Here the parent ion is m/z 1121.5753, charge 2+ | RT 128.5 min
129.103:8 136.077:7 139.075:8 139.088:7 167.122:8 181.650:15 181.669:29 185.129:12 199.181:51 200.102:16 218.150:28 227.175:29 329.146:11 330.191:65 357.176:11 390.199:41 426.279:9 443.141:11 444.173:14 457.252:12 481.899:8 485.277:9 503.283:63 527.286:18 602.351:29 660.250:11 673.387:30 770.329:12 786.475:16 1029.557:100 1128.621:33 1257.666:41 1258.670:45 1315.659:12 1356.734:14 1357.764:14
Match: IIAQEDDTVEVGGELAVIGDAK
Confidence: 99%
Monoisotopic mass: 2241.1376 Da; Share of listed intensity explained: 71%; Bond coverage: 11 of 21; Taxon: Mycobacterium tuberculosis; Precursor neutral mass: 2241.136 Da
Ions assigned:
* 1029.56 = y(11)
* 503.28 = y(5)
* 199.18 = a(2)
* 1258.67 = y(13)+i
* 390.20 = y(4)
* 1257.67 = y(13)
* 1128.62 = y(12)
* 673.39 = y(7)
* 602.35 = y(6)
* 227.18 = b(2)
* 218.15 = y(2)
* 200.10 = int AQ
* 786.48 = y(8)
* 444.17 = int AQED
* 1356.73 = y(14)
* 185.13 = int IA
* 329.15 = int AQE
* 357.18 = int GGEL
* 485.28 = y(5)-H2O
* 129.10 = y(1)-H2O

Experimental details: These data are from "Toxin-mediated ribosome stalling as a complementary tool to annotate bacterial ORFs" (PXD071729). The sample derives from Mycobacterium tuberculosis H37Rv. The enzyme used for digestion was trypsin. Analysis was carried out on Orbitrap Eclipse.